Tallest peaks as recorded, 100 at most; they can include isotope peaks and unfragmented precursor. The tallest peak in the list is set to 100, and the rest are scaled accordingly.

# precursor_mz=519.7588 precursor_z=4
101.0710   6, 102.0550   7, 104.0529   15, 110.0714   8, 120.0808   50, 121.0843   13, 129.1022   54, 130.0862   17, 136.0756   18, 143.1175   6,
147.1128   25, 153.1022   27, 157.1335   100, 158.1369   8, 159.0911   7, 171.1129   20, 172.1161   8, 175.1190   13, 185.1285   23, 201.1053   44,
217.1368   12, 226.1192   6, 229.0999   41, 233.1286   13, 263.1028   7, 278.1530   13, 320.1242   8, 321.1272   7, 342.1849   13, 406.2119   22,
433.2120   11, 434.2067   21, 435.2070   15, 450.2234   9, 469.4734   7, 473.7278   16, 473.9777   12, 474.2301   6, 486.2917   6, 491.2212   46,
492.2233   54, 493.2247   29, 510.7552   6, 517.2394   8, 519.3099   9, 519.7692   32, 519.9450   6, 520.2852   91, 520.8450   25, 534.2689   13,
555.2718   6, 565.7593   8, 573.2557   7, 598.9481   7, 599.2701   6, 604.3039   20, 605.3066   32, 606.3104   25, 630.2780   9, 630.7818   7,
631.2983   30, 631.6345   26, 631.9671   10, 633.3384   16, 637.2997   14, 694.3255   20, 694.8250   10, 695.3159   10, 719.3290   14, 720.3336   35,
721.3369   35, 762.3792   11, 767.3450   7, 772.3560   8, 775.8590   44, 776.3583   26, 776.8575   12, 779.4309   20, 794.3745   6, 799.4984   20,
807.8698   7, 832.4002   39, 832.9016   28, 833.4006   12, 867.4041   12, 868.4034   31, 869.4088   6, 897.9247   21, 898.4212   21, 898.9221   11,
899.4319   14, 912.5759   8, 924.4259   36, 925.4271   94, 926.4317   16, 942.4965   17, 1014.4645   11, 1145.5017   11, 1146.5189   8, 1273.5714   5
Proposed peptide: AIPMIYNKMDHEVQGAMK - 99%
Error: +2.8 ppm
Taxon: Akkermansia muciniphila
Precursor neutral mass: 2075.006 Da
Fragment assignments: [(101.0710, "Q immonium"), (102.0550, "E immonium"), (104.0529, "M immonium"), (110.0714, "H immonium"), (129.1022, "y1-H2O"), (130.0862, "y1-NH3"), (136.0756, "Y immonium"), (147.1128, "y1"), (157.1335, "a2"), (158.1369, "a2 isotope"), (185.1285, "b2"), (278.1530, "y2"), (342.1849, "IPM internal"), (406.2119, "y4"), (450.2234, "y8++"), (473.7278, "y16++++"), (473.9777, "y16++++ isotope"), (474.2301, "y16++++ 2nd isotope"), (517.2394, "y5-NH3"), (534.2689, "y5"), (555.2718, "y14+++"), (573.2557, "y10++"), (598.9481, "y15+++"), (631.2983, "y16+++"), (631.6345, "y16+++ isotope"), (631.9671, "y16+++ 2nd isotope"), (633.3384, "y6"), (637.2997, "y11++"), (694.3255, "y12++"), (694.8250, "y12++ isotope"), (762.3792, "y7"), (767.3450, "y13-NH3++"), (775.8590, "y13++"), (776.3583, "y13++ isotope"), (776.8575, "y13++ 2nd isotope"), (832.4002, "y14++"), (832.9016, "y14++ isotope"), (833.4006, "y14++ 2nd isotope"), (897.9247, "y15++"), (898.4212, "y15++ isotope"), (898.9221, "y15++ 2nd isotope"), (899.4319, "y15++ 3rd isotope"), (1014.4645, "y9"), (1145.5017, "y10")]

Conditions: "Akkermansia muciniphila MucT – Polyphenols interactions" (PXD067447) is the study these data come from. Sample origin: Akkermansia muciniphila ATCC BAA-835. Recorded for this sample: strain: MucT (ATCC BAA-835); material: cells; medium: basal medium; treatment: vehicle control; time: 12 h. The proteins were cleaved with trypsin. Fragmentation by HCD; spectra measured on Orbitrap Exploris 480.